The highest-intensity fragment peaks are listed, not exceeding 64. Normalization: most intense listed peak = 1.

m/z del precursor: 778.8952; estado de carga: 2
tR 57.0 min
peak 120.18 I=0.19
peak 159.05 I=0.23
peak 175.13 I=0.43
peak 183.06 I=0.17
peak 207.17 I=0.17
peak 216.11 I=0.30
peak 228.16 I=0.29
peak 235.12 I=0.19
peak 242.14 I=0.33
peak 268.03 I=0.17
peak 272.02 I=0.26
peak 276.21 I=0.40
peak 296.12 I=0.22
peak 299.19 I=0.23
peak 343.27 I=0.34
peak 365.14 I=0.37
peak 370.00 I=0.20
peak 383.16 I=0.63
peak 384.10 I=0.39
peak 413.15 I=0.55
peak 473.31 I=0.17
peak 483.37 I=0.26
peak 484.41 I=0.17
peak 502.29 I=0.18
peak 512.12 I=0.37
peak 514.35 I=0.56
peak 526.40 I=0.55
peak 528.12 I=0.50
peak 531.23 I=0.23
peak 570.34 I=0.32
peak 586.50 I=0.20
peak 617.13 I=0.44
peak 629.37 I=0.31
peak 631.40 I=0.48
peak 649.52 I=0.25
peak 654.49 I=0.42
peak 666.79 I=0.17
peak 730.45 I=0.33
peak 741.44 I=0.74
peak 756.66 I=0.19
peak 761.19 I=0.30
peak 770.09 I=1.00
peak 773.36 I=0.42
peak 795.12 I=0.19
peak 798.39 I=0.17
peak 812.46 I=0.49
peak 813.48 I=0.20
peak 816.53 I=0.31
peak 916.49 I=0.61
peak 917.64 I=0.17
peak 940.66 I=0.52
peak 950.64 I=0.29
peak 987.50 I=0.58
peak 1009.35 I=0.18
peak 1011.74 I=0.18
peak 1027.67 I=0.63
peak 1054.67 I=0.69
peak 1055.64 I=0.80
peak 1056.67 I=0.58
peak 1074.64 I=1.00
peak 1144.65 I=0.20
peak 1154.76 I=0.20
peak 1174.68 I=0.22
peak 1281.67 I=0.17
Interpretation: [Gln->pyro-Glu]-QLASFSQASQIHTR (confidence 0.99)
Modified residues: cyclisation to pyroglutamate on the N-terminus | Monoisotopic mass: 1555.7743 Da | Error: +1.0 ppm | Bond coverage: 12 of 13 | Precursor neutral mass: 1555.776 Da
Annotated peaks: 120.18 = imm F, 175.13 = y1+, 207.17 = b2-H2O+, 268.03 = a3+, 276.21 = y2+, 296.12 = b3+, 365.14 = b4-H2O+, 383.16 = b4+, 413.15 = y3+, 502.29 = a5+, 514.35 = y9++, 526.40 = y4+, 617.13 = b6+, 631.40 = y11++, 654.49 = y5+, 666.79 = y12++, 741.44 = y6+, 770.09 = precursor-H2O++, 798.39 = b8-H2O+, 812.46 = y7+, 813.48 = y7+ iso1, 816.53 = b8+, 940.66 = y8+, 1027.67 = y9+, 1144.65 = b11+, 1174.68 = y10+, 1281.67 = b12+

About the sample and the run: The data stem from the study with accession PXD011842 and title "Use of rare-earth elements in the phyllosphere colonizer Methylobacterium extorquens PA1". The specimen is from Methylorubrum extorquens PA1. Recorded for this sample: strain: PA1; material: bacterial cells. The digestion used trypsin. Data were collected with HCD fragmentation on Orbitrap Fusion. Fragment masses are of low resolution, good to about 0.5 m/z.